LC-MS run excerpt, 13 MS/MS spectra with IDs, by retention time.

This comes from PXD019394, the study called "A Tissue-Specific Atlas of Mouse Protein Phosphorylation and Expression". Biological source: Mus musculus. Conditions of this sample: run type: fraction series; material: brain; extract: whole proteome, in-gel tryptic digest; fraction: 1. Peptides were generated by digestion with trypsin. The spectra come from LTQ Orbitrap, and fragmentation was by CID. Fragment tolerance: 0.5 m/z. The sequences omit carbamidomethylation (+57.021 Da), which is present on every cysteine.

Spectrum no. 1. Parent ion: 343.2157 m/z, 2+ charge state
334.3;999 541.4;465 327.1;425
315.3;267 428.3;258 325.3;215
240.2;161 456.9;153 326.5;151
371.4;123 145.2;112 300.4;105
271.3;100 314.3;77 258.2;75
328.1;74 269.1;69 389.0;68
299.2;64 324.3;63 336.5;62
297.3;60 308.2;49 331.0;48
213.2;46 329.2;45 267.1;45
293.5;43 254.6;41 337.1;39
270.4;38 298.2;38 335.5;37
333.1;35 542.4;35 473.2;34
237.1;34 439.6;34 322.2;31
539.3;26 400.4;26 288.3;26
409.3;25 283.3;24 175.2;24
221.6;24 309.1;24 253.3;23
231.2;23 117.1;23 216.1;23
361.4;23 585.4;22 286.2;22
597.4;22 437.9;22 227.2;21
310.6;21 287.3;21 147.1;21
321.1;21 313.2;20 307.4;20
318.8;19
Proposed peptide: GSLLPAK, 0.95
Annotation: 147.1 is y1, 315.3 is y3, 428.3 is y4, 541.4 is y5, 271.3 is y5²⁺, 145.2 is b2, 258.2 is b3, 371.4 is b4, 539.3 is b6, 240.2 is b3-H2O, 117.1 is a2, 334.3 is parent-H2O²⁺, 542.4 is y5 isotope

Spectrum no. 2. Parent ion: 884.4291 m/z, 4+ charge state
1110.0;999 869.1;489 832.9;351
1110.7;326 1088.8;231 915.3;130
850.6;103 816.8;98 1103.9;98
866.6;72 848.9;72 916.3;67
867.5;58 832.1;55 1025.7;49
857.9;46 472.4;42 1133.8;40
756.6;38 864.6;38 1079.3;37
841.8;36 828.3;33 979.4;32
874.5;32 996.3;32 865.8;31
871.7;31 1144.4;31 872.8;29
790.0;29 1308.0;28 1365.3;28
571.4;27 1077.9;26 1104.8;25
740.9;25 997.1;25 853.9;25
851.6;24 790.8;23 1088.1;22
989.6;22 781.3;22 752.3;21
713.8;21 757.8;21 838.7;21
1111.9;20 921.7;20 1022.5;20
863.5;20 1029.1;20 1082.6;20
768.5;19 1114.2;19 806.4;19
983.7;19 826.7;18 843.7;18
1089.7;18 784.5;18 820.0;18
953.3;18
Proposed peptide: HAPGVSKEDAEEQTVKPGPEEAM[Oxidation]SEEGKVPLSR, 0.90
Annotation: 472.4 is y4, 571.4 is y5, 915.3 is y17²⁺, 1079.3 is y20²⁺, 1365.3 is y25²⁺, 1110.0 is y31³⁺, 806.4 is b8, 853.9 is b16²⁺, 1103.9 is y31-H2O³⁺ or y31-NH3³⁺

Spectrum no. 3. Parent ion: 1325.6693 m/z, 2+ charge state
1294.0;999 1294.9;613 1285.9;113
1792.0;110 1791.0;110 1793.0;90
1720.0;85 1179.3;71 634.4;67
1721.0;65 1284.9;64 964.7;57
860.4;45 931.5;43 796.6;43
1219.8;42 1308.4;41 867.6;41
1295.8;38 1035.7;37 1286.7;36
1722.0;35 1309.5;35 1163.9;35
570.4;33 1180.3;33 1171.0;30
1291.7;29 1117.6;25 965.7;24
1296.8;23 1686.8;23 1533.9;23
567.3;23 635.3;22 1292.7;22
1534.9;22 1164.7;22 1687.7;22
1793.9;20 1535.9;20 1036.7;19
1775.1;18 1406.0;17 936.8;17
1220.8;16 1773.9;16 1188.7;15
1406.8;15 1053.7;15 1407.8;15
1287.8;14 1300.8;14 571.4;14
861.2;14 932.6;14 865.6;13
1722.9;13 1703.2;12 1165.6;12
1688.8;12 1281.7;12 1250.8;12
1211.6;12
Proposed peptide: VLRPQVTAVAQQNQGEAPEPQDM[Oxidation]K, 0.99
Annotation: 634.4 is y5, 860.4 is y7, 931.5 is y8, 1117.6 is y10, 1686.8 is y15, 1219.8 is y22²⁺, 865.6 is b8, 964.7 is b9, 1035.7 is b10, 1163.9 is b11, 1291.7 is b12, 1533.9 is b14, 1720.0 is b16, 1791.0 is b17, 635.3 is y5 isotope, 861.2 is y7 isotope, 932.6 is y8 isotope, 965.7 is b9 isotope, 1036.7 is b10 isotope, 1164.7 is b11 isotope, 1292.7 is b12 isotope, 1534.9 is b14 isotope, 1687.7 is y15 isotope, 1721.0 is b16 isotope, 1792.0 is b17 isotope

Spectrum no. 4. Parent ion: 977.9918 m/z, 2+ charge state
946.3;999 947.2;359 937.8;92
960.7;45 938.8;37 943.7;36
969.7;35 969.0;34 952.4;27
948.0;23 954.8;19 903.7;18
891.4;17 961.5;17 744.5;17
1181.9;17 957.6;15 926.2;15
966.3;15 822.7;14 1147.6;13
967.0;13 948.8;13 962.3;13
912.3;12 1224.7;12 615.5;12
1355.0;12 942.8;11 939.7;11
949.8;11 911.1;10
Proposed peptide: RSELEEQQM[Oxidation]HLNVGLR, 0.90
Annotation: 969.0 is parent-H2O²⁺

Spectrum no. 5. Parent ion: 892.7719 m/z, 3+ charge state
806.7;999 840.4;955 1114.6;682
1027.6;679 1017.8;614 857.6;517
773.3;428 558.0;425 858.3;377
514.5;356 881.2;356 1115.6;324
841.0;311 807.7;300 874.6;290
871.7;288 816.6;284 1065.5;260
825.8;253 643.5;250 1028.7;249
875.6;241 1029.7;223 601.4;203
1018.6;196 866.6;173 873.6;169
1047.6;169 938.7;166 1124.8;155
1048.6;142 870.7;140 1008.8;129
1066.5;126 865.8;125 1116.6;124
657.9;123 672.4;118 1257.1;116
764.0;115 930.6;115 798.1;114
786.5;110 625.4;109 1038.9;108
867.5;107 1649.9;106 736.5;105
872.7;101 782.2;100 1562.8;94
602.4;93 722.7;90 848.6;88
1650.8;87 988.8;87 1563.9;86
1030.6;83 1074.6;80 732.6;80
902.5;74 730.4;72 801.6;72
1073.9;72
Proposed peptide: GELETLGTTYPAETVSPGSNAPQTGAK, 0.99
Annotation: 601.4 is y6, 672.4 is y7, 786.5 is y8, 873.6 is y9, 930.6 is y10, 1027.6 is y11, 514.5 is y11²⁺, 1114.6 is y12, 558.0 is y12²⁺, 657.9 is y14²⁺, 722.7 is y15²⁺, 806.7 is y17²⁺, 938.7 is y19²⁺, 1017.8 is y21²⁺, 1073.9 is y22²⁺, 1124.8 is y23²⁺, 643.5 is b6, 801.6 is b8, 902.5 is b9, 1065.5 is b10, 732.6 is b14²⁺, 1562.8 is b15, 782.2 is b15²⁺, 1649.9 is b16, 825.8 is b16²⁺, 1038.9 is b21²⁺, 625.4 is b6-H2O, 1047.6 is b10-H2O, 773.3 is b15-H2O²⁺, 816.6 is b16-H2O²⁺, 602.4 is y6 isotope, 1028.7 is y11 isotope, 1048.6 is b10-H2O isotope, 1066.5 is b10 isotope, 1115.6 is y12 isotope, 1563.9 is b15 isotope, 1650.8 is b16 isotope

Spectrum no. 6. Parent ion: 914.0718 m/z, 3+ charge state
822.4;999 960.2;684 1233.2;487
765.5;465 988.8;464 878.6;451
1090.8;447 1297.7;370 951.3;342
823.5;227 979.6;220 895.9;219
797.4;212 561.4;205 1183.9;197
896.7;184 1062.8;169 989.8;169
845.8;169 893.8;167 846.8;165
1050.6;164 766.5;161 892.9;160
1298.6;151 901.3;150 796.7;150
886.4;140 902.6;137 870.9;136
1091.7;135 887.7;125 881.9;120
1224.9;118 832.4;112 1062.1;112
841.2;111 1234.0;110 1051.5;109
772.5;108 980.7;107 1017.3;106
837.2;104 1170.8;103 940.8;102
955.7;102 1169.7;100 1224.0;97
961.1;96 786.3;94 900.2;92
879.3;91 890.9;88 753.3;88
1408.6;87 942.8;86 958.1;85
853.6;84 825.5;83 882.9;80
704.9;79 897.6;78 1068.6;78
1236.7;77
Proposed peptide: KVCQEM[Oxidation]YLTYGDGEEVGGM[Oxidation]WVEK, 0.99
Annotation: 561.4 is y4, 765.5 is y6, 822.4 is y7, 1050.6 is y9, 1236.7 is y11, 1408.6 is y13, 704.9 is y13²⁺, 786.3 is y14²⁺, 893.8 is y16²⁺, 1068.6 is b8, 1169.7 is b9, 753.3 is b12²⁺, 845.8 is b14²⁺, 960.2 is b16²⁺, 988.8 is b17²⁺, 1017.3 is b18²⁺, 1090.8 is b19²⁺, 1183.9 is b20²⁺, 1233.2 is b21²⁺, 1297.7 is b22²⁺, 772.5 is b13-H2O²⁺, 979.6 is b17-H2O²⁺, 837.2 is y15²⁺ or b14-H2O²⁺, 766.5 is y6 isotope, 823.5 is y7 isotope, 1051.5 is y9 isotope

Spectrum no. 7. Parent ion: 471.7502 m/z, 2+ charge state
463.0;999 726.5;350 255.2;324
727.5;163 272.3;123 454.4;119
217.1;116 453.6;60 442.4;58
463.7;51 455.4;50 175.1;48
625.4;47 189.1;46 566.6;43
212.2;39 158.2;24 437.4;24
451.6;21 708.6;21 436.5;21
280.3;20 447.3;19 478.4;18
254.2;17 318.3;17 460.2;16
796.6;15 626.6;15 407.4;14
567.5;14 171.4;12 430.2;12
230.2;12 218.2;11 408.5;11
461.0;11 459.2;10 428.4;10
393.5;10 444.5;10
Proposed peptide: SETFAFLK, 0.99
Annotation: 625.4 is y5, 726.5 is y6, 217.1 is b2, 708.6 is y6-H2O, 189.1 is a2, 437.4 is a4, 463.0 is parent-H2O²⁺, 626.6 is y5 isotope, 727.5 is y6 isotope

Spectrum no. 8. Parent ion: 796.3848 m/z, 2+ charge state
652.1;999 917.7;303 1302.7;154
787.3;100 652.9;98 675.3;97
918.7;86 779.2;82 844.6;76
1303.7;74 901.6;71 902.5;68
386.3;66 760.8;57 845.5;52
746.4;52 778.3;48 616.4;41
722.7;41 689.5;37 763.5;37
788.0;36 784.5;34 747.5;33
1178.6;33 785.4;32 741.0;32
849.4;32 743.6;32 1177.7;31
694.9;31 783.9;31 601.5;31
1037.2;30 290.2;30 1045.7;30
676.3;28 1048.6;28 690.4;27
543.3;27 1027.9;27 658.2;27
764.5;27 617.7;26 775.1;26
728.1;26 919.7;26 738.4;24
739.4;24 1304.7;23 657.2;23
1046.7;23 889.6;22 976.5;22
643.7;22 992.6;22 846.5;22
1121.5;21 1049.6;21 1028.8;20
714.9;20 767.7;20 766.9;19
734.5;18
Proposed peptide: CEPCQPGFGSVLLK, 0.90
Annotation: 616.4 is y6, 763.5 is y7, 917.7 is y9, 1045.7 is y10, 1302.7 is y12, 652.1 is y12²⁺, 290.2 is b2, 675.3 is b5, 976.5 is b8, 657.2 is b5-H2O, 658.2 is b5-NH3, 787.3 is parent-H2O²⁺, 676.3 is b5 isotope, 918.7 is y9 isotope, 1046.7 is y10 isotope, 1303.7 is y12 isotope

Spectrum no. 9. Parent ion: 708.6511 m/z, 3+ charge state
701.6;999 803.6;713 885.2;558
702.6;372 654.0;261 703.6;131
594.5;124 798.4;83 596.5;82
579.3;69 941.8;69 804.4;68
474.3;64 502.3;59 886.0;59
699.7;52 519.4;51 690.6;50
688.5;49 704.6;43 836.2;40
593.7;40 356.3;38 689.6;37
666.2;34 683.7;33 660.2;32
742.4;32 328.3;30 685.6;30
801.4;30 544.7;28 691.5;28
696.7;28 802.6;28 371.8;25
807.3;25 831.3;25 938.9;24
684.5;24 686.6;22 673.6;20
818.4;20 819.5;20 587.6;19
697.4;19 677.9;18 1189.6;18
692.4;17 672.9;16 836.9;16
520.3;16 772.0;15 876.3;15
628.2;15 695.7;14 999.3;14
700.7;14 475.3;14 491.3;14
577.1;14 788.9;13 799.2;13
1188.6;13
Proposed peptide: AGNLYWIDCCEYPHIGR, 0.90
Annotation: 579.3 is y5, 742.4 is y6, 371.8 is y6²⁺, 596.5 is y9²⁺, 654.0 is y10²⁺, 803.6 is y12²⁺, 885.2 is y13²⁺, 941.8 is y14²⁺, 356.3 is b4, 519.4 is b5, 701.6 is y11-H2O²⁺, 502.3 is b5-NH3, 801.4 is b7-NH3, 520.3 is b5 isotope

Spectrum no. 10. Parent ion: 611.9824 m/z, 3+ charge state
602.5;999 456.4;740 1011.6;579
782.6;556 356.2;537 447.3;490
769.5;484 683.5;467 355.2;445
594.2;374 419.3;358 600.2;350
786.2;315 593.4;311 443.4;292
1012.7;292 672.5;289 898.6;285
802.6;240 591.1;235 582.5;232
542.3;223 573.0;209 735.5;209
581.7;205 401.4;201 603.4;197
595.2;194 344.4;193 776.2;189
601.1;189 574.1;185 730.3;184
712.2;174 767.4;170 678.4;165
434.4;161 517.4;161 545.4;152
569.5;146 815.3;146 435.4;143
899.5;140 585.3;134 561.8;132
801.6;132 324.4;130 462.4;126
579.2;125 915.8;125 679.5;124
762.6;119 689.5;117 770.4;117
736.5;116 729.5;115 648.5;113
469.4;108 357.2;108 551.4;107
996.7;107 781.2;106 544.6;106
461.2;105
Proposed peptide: AIVQFLEINQSEEASR, 0.99
Annotation: 462.4 is y4, 678.4 is y6, 517.4 is y9²⁺, 712.2 is y12²⁺, 776.2 is y13²⁺, 672.5 is b6, 801.6 is b7, 542.3 is b5-NH3

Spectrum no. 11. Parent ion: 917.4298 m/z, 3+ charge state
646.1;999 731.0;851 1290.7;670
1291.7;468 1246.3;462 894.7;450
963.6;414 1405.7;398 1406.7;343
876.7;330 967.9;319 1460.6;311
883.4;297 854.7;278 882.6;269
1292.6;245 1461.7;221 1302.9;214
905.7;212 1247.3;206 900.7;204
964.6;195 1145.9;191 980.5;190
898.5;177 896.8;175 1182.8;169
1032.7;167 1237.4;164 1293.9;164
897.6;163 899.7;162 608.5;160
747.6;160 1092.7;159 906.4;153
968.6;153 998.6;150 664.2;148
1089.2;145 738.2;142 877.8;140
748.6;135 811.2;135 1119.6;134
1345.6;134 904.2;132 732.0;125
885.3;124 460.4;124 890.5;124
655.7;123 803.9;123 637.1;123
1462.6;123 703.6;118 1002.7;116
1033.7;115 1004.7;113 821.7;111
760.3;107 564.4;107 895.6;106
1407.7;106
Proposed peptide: CQHSLDGVTFSLDPTESESSIAELK, 0.99
Annotation: 460.4 is y4, 747.6 is y7, 876.7 is y8, 963.6 is y9, 1092.7 is y10, 1290.7 is y12, 646.1 is y12²⁺, 1405.7 is y13, 703.6 is y13²⁺, 760.3 is y14²⁺, 1119.6 is y21²⁺, 998.6 is b9, 1345.6 is b12, 1460.6 is b13, 731.0 is b13²⁺, 894.7 is b16²⁺, 1002.7 is b18²⁺, 1246.3 is b23²⁺, 1302.9 is b24²⁺, 980.5 is b9-H2O, 821.7 is y23³⁺ or b15-NH3²⁺, 877.8 is y8 isotope, 964.6 is y9 isotope, 1291.7 is y12 isotope, 1406.7 is y13 isotope, 1461.7 is b13 isotope

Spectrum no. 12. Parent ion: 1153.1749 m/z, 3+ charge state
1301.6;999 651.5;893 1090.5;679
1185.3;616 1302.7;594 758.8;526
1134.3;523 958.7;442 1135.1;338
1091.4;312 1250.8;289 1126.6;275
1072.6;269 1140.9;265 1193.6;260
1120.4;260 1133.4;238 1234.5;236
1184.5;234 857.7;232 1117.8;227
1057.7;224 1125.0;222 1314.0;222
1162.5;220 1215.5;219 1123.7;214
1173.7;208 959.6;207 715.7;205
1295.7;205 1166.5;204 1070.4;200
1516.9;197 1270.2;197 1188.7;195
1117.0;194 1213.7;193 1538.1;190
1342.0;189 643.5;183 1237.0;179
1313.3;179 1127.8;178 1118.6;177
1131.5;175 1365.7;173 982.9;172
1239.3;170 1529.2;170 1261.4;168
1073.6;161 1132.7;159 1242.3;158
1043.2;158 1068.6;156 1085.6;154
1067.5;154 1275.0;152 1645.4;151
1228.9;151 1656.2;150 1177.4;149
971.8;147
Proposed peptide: SDGGSGADWSAVTSSQFDWSQPM[Oxidation]VTVDEEPLR, 0.90
Annotation: 643.5 is y5, 857.7 is y7, 958.7 is y8, 1057.7 is y9, 651.5 is y11²⁺, 715.7 is y12²⁺, 1516.9 is y13, 1134.3 is y19²⁺, 1234.5 is y21²⁺, 1313.3 is y23²⁺, 1365.7 is b15, 971.8 is b19²⁺, 1127.8 is b22²⁺, 1072.6 is b12-H2O, 1173.7 is b13-H2O, 1090.5 is b12 or y18²⁺, 1250.8 is b24²⁺ or a14, 959.6 is y8 isotope, 1073.6 is b12-H2O isotope

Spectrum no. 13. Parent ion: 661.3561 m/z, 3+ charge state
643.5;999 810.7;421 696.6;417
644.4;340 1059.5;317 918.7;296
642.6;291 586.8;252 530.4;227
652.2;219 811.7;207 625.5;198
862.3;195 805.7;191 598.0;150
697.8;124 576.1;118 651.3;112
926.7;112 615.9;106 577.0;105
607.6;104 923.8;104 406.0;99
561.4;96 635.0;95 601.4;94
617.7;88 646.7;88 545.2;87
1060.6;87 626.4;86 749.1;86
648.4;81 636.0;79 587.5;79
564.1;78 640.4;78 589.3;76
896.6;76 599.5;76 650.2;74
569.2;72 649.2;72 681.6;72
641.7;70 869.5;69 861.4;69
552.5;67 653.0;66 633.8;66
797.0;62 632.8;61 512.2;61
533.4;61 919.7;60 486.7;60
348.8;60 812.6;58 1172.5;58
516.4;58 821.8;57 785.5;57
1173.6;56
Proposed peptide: FPYGSTQDYLNPIILIK, 0.99
Annotation: 486.7 is y4, 599.5 is y5, 696.6 is y6, 348.8 is y6²⁺, 810.7 is y7, 406.0 is y7²⁺, 923.8 is y8, 601.4 is y10²⁺, 552.5 is b5, 896.6 is b8, 1059.5 is b9, 530.4 is b9²⁺, 1172.5 is b10, 586.8 is b10²⁺, 643.5 is b11²⁺, 749.1 is b13²⁺, 805.7 is b14²⁺, 862.3 is b15²⁺, 635.0 is b11-H2O²⁺, 625.5 is a6, 811.7 is y7 isotope, 1060.6 is b9 isotope